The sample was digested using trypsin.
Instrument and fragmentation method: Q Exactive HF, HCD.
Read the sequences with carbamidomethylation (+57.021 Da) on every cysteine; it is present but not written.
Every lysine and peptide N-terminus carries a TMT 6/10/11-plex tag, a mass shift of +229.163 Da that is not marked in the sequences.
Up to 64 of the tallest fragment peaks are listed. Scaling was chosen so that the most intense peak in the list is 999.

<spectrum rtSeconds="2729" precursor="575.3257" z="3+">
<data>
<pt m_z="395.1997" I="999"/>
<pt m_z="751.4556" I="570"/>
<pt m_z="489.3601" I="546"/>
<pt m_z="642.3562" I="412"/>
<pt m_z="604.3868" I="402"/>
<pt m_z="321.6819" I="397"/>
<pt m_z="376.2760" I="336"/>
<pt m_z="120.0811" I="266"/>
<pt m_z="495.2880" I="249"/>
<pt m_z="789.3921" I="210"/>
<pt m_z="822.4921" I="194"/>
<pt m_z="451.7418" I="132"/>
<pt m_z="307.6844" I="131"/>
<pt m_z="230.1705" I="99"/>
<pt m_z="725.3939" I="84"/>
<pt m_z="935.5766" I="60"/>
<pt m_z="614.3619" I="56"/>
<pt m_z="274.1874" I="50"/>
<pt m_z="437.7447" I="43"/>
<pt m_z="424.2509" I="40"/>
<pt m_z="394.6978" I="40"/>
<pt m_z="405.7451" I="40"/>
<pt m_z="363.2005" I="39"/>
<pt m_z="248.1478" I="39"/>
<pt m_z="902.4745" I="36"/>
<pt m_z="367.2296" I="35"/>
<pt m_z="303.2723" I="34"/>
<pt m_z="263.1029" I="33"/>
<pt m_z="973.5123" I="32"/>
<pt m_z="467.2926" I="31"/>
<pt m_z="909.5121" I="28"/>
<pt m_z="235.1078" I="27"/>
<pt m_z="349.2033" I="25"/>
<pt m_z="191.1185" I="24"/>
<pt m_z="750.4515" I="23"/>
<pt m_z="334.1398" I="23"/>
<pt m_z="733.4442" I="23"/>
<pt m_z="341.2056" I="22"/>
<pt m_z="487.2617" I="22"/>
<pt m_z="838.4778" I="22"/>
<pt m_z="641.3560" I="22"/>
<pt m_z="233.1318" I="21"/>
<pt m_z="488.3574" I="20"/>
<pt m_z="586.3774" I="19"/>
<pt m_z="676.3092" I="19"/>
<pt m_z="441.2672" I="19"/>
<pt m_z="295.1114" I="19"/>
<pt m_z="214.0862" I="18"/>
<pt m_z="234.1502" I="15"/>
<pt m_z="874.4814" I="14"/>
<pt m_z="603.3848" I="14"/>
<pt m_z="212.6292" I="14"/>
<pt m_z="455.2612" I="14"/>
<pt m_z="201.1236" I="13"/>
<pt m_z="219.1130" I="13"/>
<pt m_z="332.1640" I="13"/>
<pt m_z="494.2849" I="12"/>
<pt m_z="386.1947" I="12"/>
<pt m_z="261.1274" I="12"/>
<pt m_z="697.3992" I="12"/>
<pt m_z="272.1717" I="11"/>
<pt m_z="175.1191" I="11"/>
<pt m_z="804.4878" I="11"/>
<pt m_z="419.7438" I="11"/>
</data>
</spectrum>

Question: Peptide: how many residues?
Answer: It contains 11 residues.

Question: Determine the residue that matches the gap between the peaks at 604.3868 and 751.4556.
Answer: A residue mass of 147.0684, that of phenylalanine (F), matches the observed gap of 147.0688.

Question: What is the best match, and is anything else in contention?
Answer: HGAFM[Oxidation]LAFDLK
P(correct): 0.99

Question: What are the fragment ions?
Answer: 376.28 y_1+ | 489.36 y_2+ | 604.39 y_3+ | 751.46 y_4+ | 822.49 y_5+ | 935.58 y_6+ | 367.23 b_1+ | 424.25 b_2+ | 212.63 b_2++ | 495.29 b_3+ | 248.15 b_3++ | 642.36 b_4+ | 321.68 b_4++ | 789.39 b_5+ | 395.20 b_5++ | 902.47 b_6+ | 451.74 b_6++ | 973.51 b_7+ | 487.26 b_7++ | 586.38 y_3-H2O+ | 733.44 y_4-H2O+ | 804.49 y_5-H2O+ | 725.39 b_5-CH4SO+ | 386.19 b_5-H2O++ | 838.48 b_6-CH4SO+ | 909.51 b_7-CH4SO+ | 467.29 a_3+ | 614.36 a_4+ | 874.48 a_6+ | 191.12 int AF-CO | 219.11 int AF | 233.13 int M[Oxidation]L-CO | 235.11 int FD-CO | 261.13 int M[Oxidation]L | 263.10 int FD | 295.11 int FM[Oxidation] | 332.16 int M[Oxidation]LA | 334.14 int AFD | 120.08 immonium F | 230.17 intact tag

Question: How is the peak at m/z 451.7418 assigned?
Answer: The signal at m/z 451.7418 corresponds to b_6++, namely the first 6 residues (HGAFML), charge 2+.

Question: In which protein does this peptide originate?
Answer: Alpha-1-acid glycoprotein 2 (Orm2, P07361), residues 126 to 136 (shared; other genes: 1).

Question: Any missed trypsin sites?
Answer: None present.

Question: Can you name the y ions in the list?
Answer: y1, y2, y3, y4, y5 and y6.